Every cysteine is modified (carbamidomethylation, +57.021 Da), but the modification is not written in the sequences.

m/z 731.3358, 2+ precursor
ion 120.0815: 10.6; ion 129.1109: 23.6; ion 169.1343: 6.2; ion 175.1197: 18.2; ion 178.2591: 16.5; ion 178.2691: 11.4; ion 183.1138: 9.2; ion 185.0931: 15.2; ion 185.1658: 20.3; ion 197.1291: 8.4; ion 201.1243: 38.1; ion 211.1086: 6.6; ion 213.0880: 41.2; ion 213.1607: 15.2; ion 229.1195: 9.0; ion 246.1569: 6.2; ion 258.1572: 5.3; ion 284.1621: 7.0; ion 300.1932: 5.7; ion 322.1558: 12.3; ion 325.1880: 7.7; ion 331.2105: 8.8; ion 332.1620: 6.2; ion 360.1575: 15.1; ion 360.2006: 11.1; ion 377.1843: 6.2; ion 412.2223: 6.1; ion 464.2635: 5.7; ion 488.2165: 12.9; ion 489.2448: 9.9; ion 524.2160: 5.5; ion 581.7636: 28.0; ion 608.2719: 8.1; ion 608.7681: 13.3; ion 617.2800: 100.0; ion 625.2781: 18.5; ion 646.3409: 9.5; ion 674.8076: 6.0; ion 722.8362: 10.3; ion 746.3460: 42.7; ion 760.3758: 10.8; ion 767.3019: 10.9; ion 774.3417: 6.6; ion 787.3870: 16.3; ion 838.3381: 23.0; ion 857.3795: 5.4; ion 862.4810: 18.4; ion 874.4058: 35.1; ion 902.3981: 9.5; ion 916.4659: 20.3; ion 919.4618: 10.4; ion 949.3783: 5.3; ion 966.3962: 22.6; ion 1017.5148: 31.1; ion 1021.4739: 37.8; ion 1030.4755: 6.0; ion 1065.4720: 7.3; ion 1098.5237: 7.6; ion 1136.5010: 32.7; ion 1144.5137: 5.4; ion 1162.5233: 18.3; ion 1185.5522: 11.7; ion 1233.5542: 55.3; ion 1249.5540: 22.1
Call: EVPDFQEQENAR
Reliability: near certain
Calculated monoisotopic mass: 1460.6532 Da; Mass error: +2.6 ppm; Matched intensity: 51%; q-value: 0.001; Protein: Hypothetical conserved protein (RHE_CH03637, Q2K444); Precursor neutral mass: 1460.657 Da
Assignments: 175.1197 (y1), 246.1569 (y2), 360.2006 (y3), 489.2448 (y4), 746.3460 (y6), 874.4058 (y7), 1021.4739 (y8), 1136.5010 (y9), 1233.5542 (y10), 617.2800 (y10++), 229.1195 (b2), 857.3795 (y7-NH3), 608.2719 (y10-H2O++), 608.7681 (y10-NH3++), 211.1086 (b2-H2O), 201.1243 (a2), 169.1343 (int(VP-CO)), 185.0931 (int(PD-CO)), 197.1291 (int(VP)), 213.0880 (int(PD)), 360.1575 (int(PDF)), 488.2165 (int(PDFQ)), 120.0815 (Imm-F)
Another precursor seems to contribute: IVSPVQANESDM(+15.99)R (2+, m/z 731.36): 213.1607 (b2), 300.1932 (b3), 322.1558 (y2), 524.2160 (y4), 767.3019 (y6), 838.3381 (y7), 966.3962 (y8), 1065.4720 (y9), 1162.5233 (y10), 1249.5540 (y11)

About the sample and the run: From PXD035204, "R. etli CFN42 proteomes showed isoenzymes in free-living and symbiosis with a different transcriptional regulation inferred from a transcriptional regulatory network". The specimen is from Rhizobium etli CFN 42. Conditions of this sample: strain: CFN42; material: bacteroids from root nodules; setting: symbiosis with Phaseolus vulgaris; time: 18 days post-inoculation. Peptides were generated by digestion with trypsin. Note that the data were acquired on LTQ with HCD fragmentation.